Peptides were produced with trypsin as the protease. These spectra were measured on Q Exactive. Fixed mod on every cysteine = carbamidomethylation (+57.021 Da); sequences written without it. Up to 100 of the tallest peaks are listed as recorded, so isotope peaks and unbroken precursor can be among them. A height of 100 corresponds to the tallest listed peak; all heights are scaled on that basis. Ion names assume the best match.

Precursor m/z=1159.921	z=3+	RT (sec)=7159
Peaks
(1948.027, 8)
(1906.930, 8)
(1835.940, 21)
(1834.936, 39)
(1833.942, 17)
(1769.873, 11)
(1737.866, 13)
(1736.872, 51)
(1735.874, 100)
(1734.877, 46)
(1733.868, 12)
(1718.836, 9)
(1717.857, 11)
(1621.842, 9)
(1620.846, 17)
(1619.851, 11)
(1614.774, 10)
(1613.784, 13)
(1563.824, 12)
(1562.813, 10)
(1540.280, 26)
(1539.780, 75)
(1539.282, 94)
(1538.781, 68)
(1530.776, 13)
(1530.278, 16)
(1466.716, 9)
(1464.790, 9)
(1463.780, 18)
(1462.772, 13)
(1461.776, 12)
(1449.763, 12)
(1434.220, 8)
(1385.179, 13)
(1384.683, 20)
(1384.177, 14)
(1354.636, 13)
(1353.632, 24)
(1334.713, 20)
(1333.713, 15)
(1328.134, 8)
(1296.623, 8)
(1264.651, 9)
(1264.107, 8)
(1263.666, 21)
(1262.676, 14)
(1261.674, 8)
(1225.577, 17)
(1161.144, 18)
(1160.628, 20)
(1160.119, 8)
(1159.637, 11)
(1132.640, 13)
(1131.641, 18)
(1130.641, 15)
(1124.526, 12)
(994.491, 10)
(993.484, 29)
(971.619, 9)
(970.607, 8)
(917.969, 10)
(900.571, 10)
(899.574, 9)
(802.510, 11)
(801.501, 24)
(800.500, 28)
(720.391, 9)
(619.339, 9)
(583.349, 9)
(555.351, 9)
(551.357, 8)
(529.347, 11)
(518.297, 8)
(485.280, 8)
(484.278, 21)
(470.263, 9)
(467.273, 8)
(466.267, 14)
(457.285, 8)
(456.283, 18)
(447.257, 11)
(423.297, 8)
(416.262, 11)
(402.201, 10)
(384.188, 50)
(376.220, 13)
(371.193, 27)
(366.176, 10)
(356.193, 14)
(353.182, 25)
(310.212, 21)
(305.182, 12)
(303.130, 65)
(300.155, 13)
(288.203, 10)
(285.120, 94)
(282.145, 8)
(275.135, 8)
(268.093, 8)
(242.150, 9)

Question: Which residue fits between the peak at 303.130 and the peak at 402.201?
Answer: The match is valine (V): gap 99.071, residue mass 99.068.

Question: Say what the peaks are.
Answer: internal-LGA at 242.150, a3 at 275.135, b3-H2O at 285.120, b3 at 303.130, y3 at 305.182, internal-VPL at 310.212, y4 at 376.220, b4-H2O at 384.188, b4 at 402.201, internal-PLVL at 423.297, y5 at 447.257, y6 at 518.297, internal-PLVLQ at 551.357, y7 at 619.339, y8 at 720.391, y11 at 993.484, y11 M+1 at 994.491, y12 at 1124.526, y13 at 1225.577, y15 at 1353.632, y15 M+1 at 1354.636, y27++ at 1384.177, y27++ M+1 at 1384.683, y27++ M+2 at 1385.179, y16 at 1466.716, y30-NH3++ at 1530.278, y30-NH3++ M+1 at 1530.776, y30++ at 1538.781, y30++ M+1 at 1539.282, y30++ M+2 at 1539.780, y30++ M+3 at 1540.280, y17 at 1613.784, y17 M+1 at 1614.774, y19 at 1769.873, y20 at 1906.930

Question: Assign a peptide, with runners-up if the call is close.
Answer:
#1 SNTVPLVLQAFNWTHGVFLGATMGSETTAAATGK [confident]

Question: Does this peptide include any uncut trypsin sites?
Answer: None present.